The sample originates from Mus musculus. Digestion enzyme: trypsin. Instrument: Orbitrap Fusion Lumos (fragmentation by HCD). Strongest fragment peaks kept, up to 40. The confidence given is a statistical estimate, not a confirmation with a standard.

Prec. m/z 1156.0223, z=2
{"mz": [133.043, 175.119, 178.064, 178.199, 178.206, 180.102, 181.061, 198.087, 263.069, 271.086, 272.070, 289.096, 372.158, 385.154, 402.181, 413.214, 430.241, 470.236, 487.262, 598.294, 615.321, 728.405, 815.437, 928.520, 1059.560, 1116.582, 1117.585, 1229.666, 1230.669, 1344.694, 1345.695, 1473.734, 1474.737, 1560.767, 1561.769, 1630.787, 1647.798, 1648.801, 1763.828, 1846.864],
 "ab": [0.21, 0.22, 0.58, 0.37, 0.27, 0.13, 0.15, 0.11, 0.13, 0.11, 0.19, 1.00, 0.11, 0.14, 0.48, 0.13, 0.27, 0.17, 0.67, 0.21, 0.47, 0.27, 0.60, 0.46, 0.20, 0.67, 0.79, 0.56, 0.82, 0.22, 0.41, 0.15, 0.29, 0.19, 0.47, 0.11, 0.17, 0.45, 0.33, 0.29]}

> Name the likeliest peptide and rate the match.
C[Carbamidomethyl]QLM[Oxidation]DSSEDLGMLSIQGPASR, 0.99

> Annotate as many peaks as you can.
* 175.12 = y1
* 430.24 = y4
* 487.26 = y5
* 615.32 = y6
* 728.41 = y7
* 815.44 = y8
* 928.52 = y9
* 1059.56 = y10
* 1116.58 = y11
* 1229.67 = y12
* 1344.69 = y13
* 1473.73 = y14
* 1560.77 = y15
* 1647.80 = y16
* 289.10 = b2
* 402.18 = b3
* 413.21 = y4-NH3
* 470.24 = y5-NH3
* 598.29 = y6-NH3
* 1630.79 = y16-NH3
* 271.09 = b2-H2O
* 272.07 = b2-NH3
* 385.15 = b3-NH3
* 133.04 = a1
* 263.07 = internal M[Oxidation]D
* 1117.59 = y11 13C
* 1230.67 = y12 13C

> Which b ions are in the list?
b2 and b3.

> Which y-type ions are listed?
y1, y4, y5, y6, y7, y8, y9, y10, y11, y12, y13, y14, y15 and y16.

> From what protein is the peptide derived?
Sarcosine dehydrogenase, mitochondrial (Sardh, Q99LB7), residues 672 to 692.